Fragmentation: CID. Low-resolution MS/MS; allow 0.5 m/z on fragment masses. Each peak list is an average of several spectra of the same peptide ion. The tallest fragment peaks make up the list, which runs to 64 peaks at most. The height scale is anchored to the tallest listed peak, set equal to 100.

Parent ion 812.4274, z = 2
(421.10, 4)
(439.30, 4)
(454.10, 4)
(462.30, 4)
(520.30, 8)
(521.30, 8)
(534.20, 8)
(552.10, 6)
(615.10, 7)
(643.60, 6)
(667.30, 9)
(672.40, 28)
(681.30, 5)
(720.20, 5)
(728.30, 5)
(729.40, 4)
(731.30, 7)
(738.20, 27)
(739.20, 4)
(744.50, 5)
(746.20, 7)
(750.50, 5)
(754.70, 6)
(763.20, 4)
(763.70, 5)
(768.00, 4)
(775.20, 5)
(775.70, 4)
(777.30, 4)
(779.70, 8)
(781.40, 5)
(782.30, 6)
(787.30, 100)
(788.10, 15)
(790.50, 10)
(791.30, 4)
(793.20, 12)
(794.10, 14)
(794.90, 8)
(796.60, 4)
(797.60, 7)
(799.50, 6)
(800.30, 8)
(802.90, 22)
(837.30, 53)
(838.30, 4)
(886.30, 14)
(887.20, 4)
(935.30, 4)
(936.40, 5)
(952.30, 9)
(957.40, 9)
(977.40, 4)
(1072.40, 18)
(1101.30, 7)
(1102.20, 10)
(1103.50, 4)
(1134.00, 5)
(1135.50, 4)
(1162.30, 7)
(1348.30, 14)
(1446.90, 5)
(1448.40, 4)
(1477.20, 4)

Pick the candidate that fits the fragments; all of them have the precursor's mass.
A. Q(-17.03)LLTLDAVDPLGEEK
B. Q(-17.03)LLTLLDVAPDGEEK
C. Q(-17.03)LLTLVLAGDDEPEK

A - Q(-17.03)LLTLDAVDPLGEEK. For the b and y ions, the match counts are 15 for A, 7 for B and 5 for C.

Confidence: high
Peak assignments: b4-H2O 421.10 | b4 439.30 | b5-H2O 534.20 | b5 552.10 | b6 667.30 | y6 672.40 | b7-H2O 720.20 | b7 738.20 | b7 isotope 739.20 | y7 787.30 | b8 837.30 | b8 isotope 838.30 | y8 886.30 | y8 isotope 887.20 | b9-NH3 935.30 | b9 952.30 | y9 957.40 | y10 1072.40 | b11 1162.30